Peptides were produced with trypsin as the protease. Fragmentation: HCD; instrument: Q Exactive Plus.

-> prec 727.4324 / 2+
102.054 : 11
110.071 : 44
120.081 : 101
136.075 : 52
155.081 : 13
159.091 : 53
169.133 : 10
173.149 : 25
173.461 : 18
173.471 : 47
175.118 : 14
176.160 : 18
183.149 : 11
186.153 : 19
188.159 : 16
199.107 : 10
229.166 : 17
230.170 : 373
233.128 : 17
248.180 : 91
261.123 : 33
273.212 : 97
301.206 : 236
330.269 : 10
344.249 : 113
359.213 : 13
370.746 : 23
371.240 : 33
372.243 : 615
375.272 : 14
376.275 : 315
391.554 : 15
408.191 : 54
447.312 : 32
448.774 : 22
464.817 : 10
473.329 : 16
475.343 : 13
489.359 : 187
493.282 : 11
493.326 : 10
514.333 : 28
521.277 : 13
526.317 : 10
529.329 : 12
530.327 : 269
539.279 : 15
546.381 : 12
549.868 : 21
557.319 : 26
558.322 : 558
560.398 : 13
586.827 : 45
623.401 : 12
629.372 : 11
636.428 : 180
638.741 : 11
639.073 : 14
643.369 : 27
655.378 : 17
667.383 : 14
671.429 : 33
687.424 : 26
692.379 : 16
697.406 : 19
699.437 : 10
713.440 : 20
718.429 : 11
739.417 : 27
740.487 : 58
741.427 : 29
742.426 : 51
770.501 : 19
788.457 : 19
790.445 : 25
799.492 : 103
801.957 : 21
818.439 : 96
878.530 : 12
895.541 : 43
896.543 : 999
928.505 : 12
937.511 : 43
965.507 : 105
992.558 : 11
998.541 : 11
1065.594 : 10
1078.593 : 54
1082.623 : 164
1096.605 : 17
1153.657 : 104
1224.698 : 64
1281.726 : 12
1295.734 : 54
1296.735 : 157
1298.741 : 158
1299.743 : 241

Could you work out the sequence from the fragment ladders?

The precursor ion (m/z 727.4324, charge 2+) has a neutral mass of 1452.850 Da.

y ions read from the C-terminal end; the starting point is water plus a proton (19.018):
y1 376.275: +357.257 = K(+229.16)
y2 489.359: +113.084 = L/I
y3 636.428: +147.069 = F
y4 799.492: +163.064 = Y
y5 896.543: +97.051 = P
y6 1082.623: +186.080 = W
y7 1153.657: +71.034 = A
Whole peptide (MH+) minus the last y ion: 300.20 = A with the terminal +229.16

b-ion series, N-terminus onward, starting at 1.007 (a proton):
b1 301.206: +300.199 = A with the terminal +229.16
b2 372.243: +71.037 = A
b3 558.322: +186.079 = W
b4 655.378: +97.056 = P
b5 818.439: +163.061 = Y
b6 965.507: +147.068 = F
b7 1078.593: +113.086 = L/I
From the final b ion to the full peptide (MH+, water subtracted): 357.25 = K(+229.16)

The spectrum matches [TMT6plex]-AAWPYFLK[TMT6plex], whose calculated mass is 1452.854 Da. These steps cannot tell L from I.

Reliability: 0.99
Fragment annotation:
120.081  imm(F)
136.075  imm(Y)
159.091  imm(W)
230.170  cleaved tag
233.128  int(PY-CO)
261.123  int(PY)
273.212  a1
301.206  b1
344.249  a2
372.243  b2
376.275  y1
408.191  int(PYF)
448.774  y5++
489.359  y2
521.277  int(PYFL)
530.327  a3
558.322  b3
636.428  y3
655.378  b4
718.429  parent-H2O++
790.445  a5
799.492  y4
818.439  b5
896.543  y5
937.511  a6
965.507  b6
1065.594  y6-NH3
1078.593  b7
1082.623  y6
1153.657  y7